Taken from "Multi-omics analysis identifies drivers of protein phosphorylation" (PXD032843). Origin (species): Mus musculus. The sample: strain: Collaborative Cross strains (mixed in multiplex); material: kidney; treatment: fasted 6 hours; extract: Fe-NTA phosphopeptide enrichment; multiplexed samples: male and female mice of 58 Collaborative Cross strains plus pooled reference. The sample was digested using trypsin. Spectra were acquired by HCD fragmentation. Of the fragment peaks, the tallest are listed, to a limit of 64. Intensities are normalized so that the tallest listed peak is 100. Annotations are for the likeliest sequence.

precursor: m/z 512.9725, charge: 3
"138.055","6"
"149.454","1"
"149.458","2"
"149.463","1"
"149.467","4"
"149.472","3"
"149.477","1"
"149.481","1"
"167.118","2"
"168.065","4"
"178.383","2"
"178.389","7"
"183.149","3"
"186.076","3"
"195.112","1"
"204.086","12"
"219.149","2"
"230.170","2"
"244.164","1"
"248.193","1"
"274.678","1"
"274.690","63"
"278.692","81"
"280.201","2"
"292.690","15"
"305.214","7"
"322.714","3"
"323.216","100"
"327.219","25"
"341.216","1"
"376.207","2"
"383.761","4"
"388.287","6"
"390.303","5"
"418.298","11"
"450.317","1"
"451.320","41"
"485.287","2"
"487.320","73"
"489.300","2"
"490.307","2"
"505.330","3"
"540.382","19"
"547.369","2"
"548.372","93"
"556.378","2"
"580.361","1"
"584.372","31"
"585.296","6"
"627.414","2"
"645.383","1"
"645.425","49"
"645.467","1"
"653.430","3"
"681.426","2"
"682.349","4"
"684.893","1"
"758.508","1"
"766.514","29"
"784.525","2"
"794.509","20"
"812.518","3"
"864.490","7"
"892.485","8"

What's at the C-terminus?
That is lysine (K).

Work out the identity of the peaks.
internal-PP-CO 167.118
internal-PP 195.112
y2++ 274.690
intact tag 305.214
y3++ 323.216
a1+ 390.303
b1+ 418.298
y1+ 451.320
b2-H3PO4+ 487.320
y2+ 548.372
b3-H3PO4+ 584.372
b2+ 585.296
y3-H2O+ 627.414
y3+ 645.425
b4-H3PO4+ 681.426
b3+ 682.349
y4+ 758.508
b5-H3PO4+ 794.509
a5+ 864.490
b5+ 892.485

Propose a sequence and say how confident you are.
#1 (+304.21)-LS(+79.97)PPLPPK(+304.21), probability 99%